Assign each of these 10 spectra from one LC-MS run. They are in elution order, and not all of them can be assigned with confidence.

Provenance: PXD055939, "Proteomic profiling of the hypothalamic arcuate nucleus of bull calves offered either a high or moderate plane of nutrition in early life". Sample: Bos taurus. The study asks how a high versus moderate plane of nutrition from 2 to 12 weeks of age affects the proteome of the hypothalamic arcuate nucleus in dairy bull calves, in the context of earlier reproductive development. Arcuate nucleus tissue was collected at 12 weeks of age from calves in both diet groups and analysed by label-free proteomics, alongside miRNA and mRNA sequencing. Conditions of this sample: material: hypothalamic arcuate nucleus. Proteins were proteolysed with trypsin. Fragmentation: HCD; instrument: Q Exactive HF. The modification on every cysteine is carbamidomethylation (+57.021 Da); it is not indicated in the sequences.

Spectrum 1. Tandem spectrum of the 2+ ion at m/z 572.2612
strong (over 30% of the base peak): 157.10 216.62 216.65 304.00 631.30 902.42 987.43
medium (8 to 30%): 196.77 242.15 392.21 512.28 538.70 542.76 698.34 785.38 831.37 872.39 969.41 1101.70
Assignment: GVDSSGETTYK (confidence 90%)
Mods: none
Bonds covered: 4 of 10
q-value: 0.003
Observed mass: 1142.508 Da
Ions assigned:
157.10	b2
698.34	y6
785.38	y7
872.39	y8
969.41	y9-H2O
987.43	y9

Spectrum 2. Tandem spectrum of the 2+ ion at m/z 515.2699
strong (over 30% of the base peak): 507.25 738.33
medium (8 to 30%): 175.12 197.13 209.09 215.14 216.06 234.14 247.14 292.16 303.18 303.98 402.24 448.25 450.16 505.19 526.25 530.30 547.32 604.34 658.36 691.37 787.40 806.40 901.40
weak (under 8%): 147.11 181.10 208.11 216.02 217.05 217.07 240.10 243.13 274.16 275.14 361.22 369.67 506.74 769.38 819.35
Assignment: EIEQQVQR (confidence 99%)
Mods: none
Bonds covered: 6 of 7
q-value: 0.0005
Observed mass: 1028.525 Da
Ions assigned:
175.12	y1
215.14	a2
243.13	b2
303.18	y2
402.24	y3
530.30	y4
658.36	y5
787.40	y6
Probably mixed in: QPDSGVSSVR [z=2] - y3 361.22, y4 448.25, y5 547.32, y6 604.34, y7 691.37, y8 806.40

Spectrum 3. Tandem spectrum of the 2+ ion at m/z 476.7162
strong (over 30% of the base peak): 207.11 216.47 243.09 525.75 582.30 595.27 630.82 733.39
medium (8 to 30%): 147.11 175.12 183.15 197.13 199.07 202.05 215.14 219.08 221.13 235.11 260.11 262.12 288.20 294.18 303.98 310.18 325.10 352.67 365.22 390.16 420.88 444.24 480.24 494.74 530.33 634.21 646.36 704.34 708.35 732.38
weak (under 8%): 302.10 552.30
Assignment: EDLDDAFK (confidence 90%)
Mods: none
Bonds covered: 6 of 7
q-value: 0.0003
Observed mass: 951.418 Da
Ions assigned:
147.11	y1
294.18	y2
365.22	y3
480.24	y4
595.27	y5
708.35	y6

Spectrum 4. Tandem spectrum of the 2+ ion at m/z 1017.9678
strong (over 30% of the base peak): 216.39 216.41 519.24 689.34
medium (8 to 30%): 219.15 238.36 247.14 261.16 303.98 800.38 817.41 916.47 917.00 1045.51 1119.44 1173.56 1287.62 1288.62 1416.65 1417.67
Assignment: VFENEENQEVQGIEENK (confidence 99%)
Mods: none
Bonds covered: 10 of 16
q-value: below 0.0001
Observed mass: 2033.921 Da
Ions assigned:
219.15	a2
247.14	b2
261.16	y2
519.24	y4
689.34	y6
800.38	y7-NH3
817.41	y7
916.47	y8
1045.51	y9
1119.44	b9
1173.56	y10
1287.62	y11
1288.62	y11 M+1
1416.65	y12

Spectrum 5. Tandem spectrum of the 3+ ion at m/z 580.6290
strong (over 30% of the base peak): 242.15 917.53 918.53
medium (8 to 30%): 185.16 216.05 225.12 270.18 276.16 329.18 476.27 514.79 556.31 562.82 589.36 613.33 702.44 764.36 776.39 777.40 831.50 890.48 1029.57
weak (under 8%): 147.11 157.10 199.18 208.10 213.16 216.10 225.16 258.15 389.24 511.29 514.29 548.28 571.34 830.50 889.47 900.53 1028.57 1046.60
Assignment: IVNLLHQCTEDEIR (confidence 60%)
Observed mass: 1738.865 Da
Ions assigned:
185.16	a2
213.16	b2
764.36	y12++
Probably mixed in: LQSQLLSLEK [z=2] - y1 147.11, b2 242.15, y2 276.16, b3 329.18, y3 389.24, y4 476.27, y5 589.36, y6 702.44, y7 830.50, y8 917.53

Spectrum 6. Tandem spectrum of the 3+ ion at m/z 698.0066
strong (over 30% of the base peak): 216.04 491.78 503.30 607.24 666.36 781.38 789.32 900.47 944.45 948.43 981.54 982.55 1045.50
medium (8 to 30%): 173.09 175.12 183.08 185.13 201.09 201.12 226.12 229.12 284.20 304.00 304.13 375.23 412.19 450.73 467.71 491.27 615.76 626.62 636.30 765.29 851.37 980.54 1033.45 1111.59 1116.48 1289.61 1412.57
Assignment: TCEM(+15.99)GGLLVNTPEEPTLSK (confidence 60%)
Observed mass: 2090.998 Da
Ions assigned:
450.73	y8++
765.29	b7
900.47	y8
1289.61	b12

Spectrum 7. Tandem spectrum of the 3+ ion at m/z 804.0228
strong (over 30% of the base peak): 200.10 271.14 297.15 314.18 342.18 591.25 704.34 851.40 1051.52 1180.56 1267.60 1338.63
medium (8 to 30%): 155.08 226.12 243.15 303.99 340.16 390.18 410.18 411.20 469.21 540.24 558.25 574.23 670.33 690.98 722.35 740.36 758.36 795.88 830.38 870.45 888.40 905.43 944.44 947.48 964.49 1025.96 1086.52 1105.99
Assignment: AQCYLDTEQYEEAVRDYEK (confidence 60%)
Observed mass: 2409.047 Da
Ions assigned:
200.10	b2
830.38	y13++
944.44	y15++
1025.96	y16++
Probably mixed in: AGAAASESLFISNHAY [z=2] - b4 271.14, b5 342.18, y3 390.18, b7 558.25, y5 591.25, y6 704.34, b9 758.36, y7 851.40, b10 905.43, y8 964.49, y9 1051.52, y10 1180.56, y11 1267.60, y12 1338.63

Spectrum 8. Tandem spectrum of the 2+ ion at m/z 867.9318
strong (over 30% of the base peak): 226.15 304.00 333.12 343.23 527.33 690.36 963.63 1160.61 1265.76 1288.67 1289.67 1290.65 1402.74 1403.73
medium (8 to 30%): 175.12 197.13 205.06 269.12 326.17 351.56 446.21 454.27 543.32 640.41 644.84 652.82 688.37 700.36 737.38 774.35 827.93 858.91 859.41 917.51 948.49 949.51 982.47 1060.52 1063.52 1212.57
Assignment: M(+15.99)GQLEGWQVFAEPKV (confidence 99%)
Mods: oxidation on M1
Bonds covered: 7 of 14
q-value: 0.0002
Observed mass: 1733.849 Da
Ions assigned:
205.06	b2
269.12	b3-CH4SO
333.12	b3
343.23	y3
446.21	b4
454.27	y4-H2O
543.32	y5
858.91	parent-H2O++
859.41	parent-NH3++
917.51	y8
1160.61	y10
1289.67	y11
1402.74	y12

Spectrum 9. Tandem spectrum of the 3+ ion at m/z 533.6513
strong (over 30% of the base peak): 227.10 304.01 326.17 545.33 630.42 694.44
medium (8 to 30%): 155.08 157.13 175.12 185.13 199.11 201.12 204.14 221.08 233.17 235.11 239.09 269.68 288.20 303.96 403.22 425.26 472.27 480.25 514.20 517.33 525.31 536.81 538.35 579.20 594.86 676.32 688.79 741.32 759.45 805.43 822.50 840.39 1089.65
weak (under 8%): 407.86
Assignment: LAPEVPGLQGVLHLR (confidence 99%)
Mods: none
Bonds covered: 9 of 14
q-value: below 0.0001
Observed mass: 1597.932 Da
Ions assigned:
157.13	a2
175.12	y1
185.13	b2
269.68	y4++
288.20	y2
326.17	int(PEV)
425.26	y3
472.27	y13+++
536.81	y10-NH3++
538.35	y4
545.33	y10++
594.86	y11++
694.44	y6
822.50	y7
1089.65	y10

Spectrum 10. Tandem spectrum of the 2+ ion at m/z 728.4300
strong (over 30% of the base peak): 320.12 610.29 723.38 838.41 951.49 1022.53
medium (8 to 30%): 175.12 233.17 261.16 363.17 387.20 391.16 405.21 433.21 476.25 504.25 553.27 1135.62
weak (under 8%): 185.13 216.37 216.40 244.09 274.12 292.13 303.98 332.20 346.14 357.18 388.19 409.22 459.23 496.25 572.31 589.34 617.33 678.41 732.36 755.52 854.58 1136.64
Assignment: GLSESQVQLLLLR (confidence 90%)
Mods: none
Bonds covered: 3 of 12
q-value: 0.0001
Observed mass: 1454.845 Da
Ions assigned:
175.12	y1
755.52	y6
854.58	y7
Probably mixed in: GDFIALDLGGSSFR [z=2] - b3 320.12, y3 409.22, b4 433.21, y4 496.25, b5 504.25, y5 553.27, y6 610.29, b6 617.33, y7 723.38, b7 732.36, y8 838.41, y9 951.49, y10 1022.53, y11 1135.62